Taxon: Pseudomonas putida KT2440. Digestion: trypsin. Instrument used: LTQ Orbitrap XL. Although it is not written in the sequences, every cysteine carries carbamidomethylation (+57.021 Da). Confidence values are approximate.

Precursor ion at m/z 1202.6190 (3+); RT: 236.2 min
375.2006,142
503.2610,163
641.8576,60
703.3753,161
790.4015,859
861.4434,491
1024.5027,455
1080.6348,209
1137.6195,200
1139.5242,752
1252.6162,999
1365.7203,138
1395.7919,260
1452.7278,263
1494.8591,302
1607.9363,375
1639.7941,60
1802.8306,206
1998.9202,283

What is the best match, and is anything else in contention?
LKQLLQADAVDSIVLSTNDESILDYASSLQNNK
Probability: 90%
Could also be: none

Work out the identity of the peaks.
m/z 375.2006: y3
m/z 503.2610: y4
m/z 641.8576: b12(2+)
m/z 703.3753: y6
m/z 790.4015: y7
m/z 861.4434: y8
m/z 1024.5027: y9
m/z 1080.6348: b10
m/z 1139.5242: y10
m/z 1252.6162: y11
m/z 1365.7203: y12
m/z 1395.7919: b13
m/z 1452.7278: y13
m/z 1494.8591: b14
m/z 1607.9363: b15
m/z 1998.9202: y18

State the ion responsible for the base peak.
m/z 1252.6162: y11, the last 11 residues (LDYASSLQNNK), charge 1+.

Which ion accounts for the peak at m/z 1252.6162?
m/z 1252.6162 = y11; the last 11 residues (LDYASSLQNNK), charge 1+.